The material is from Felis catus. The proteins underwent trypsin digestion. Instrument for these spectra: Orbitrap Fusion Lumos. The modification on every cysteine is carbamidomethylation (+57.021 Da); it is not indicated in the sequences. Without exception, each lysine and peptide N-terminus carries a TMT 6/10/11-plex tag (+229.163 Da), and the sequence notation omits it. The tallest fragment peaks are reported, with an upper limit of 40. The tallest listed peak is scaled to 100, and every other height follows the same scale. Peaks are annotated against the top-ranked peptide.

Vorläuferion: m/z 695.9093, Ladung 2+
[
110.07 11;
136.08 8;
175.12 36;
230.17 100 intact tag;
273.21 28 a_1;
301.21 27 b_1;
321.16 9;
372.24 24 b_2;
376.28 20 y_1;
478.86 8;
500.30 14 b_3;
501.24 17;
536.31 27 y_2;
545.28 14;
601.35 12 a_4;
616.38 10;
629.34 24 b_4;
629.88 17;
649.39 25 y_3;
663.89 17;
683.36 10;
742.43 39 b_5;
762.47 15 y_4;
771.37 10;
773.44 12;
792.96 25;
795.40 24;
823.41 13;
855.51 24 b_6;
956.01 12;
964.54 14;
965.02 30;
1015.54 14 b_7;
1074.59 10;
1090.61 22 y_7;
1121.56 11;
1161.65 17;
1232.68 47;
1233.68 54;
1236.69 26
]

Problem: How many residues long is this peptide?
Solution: 8 residues.

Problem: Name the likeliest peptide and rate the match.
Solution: AAQELLCK
Probability correct: 99%
Alternative assignments: none

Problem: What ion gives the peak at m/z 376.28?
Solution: The ion y_1 accounts for m/z 376.28: the last residue (K), charge 1+.

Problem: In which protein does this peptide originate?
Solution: Periplakin (PPL, A0ABI7WEE3), residues 346 to 353.